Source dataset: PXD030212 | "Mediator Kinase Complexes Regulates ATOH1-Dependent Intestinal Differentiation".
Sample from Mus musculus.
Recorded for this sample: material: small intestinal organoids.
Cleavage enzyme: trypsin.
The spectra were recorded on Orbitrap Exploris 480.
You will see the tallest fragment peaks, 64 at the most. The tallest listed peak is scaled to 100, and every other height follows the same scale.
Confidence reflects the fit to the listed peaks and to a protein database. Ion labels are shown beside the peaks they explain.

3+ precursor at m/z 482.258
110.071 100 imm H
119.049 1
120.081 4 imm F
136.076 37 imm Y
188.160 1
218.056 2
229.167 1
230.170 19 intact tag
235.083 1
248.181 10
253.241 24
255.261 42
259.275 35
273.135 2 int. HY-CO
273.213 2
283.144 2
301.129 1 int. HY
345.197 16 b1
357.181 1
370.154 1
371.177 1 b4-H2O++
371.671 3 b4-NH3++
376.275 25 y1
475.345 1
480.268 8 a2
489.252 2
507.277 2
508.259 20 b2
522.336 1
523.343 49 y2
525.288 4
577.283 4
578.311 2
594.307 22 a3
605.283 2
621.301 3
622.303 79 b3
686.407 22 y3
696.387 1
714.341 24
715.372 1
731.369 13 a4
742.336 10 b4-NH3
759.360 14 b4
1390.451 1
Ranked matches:
  [TMT6plex]-DYNHYFK[TMT6plex], 0.99
Modified residues: a TMT 6/10/11-plex tag on the N-terminus and a TMT 6/10/11-plex tag on K7; Matched intensity: 72%; Bonds covered: 6 of 6; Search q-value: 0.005; Organism: Mus musculus